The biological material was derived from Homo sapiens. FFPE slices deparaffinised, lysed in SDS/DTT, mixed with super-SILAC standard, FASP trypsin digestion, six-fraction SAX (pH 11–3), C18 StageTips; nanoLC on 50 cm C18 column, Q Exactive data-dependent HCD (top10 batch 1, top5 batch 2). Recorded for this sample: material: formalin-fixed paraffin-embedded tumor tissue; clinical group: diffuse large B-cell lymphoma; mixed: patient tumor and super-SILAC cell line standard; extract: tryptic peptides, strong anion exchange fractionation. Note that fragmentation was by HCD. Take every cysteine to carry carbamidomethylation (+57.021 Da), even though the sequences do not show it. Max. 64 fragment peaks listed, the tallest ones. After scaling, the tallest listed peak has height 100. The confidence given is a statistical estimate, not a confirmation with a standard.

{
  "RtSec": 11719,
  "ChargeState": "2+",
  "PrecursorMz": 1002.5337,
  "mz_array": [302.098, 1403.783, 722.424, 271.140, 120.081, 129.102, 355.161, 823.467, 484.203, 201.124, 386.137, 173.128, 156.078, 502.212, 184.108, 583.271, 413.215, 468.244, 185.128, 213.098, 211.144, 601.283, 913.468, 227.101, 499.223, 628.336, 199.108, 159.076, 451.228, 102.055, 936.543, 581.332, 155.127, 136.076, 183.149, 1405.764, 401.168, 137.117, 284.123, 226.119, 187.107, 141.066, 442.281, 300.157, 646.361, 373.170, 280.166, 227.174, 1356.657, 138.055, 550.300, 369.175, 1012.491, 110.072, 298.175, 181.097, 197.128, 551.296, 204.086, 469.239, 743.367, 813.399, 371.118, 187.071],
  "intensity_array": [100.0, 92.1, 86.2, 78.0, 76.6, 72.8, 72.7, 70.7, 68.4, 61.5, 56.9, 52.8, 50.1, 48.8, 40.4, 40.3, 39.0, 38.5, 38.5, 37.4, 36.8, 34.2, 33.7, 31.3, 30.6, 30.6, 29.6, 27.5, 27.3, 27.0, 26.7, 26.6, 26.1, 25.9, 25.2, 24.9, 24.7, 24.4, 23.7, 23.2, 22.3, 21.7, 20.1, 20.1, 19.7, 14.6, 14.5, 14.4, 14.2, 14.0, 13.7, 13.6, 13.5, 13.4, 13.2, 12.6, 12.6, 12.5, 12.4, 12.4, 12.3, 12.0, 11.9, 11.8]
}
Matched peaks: 156.078 y1 +H | 213.098 y2 +G | 413.215 y4 +SL | 722.424 y7 +PLV | 823.467 y8 +T | 936.543 y9 +I | 1403.783 y13 | 201.124 b2 +SL | 502.212 b5 +N[Deamidated]AD | 601.283 b6 +V | 369.175 b4-H2O | 484.203 b5-H2O | 583.271 b6-H2O | 173.128 a2 | 300.157 int LN[Deamidated]A | 302.098 int N[Deamidated]AD | 355.161 int PEQ | 401.168 int N[Deamidated]ADV | 468.244 int PEQL | 581.332 int PEQLI | 102.055 imm(E) | 110.072 imm(H)
Candidate sequences:
1. SLN[Deamidated]ADVPEQLITPLVSLGH (99%)
PTMs: deamidation on N3; Formula: C89H146N22O30; Precursor mass error: -2.3 ppm; Intensity explained: 49%; Cleavages seen: 9 of 18; Protein match: Sister chromatid cohesion protein PDS5 homolog A (PDS5A, Q29RF7); Species: Homo sapiens; Residues whose order the peaks leave open: S1-L2, N3-D5, P7-L10, P13-V15, S16-L17